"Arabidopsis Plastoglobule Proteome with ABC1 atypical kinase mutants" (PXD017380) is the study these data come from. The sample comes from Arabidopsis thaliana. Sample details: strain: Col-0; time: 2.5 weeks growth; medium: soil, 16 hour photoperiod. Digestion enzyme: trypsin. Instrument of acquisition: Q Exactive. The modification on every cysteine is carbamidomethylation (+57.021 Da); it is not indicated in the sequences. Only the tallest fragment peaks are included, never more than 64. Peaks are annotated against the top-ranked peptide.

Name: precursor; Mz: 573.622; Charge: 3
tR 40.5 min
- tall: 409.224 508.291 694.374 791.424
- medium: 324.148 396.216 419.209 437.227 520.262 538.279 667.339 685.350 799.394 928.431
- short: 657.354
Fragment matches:
b2	324.148
y6²⁺	396.216
y3	409.224
b3	437.227
y4	508.291
internal WVFS	520.262
b4	538.279
a5	657.354
b5-H2O	667.339
b5	685.350
y5	694.374
y6	791.424
b6	799.394
b7	928.431
First choice: HWITFNEPWVFSR, 0.99
Modified residues: none
Formula: C84H111N21O19
Calculated mass: 1717.8365 Da
Bonds covered: 9 of 12
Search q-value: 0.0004
Order not shown by the fragments: H1-W2, F11-R13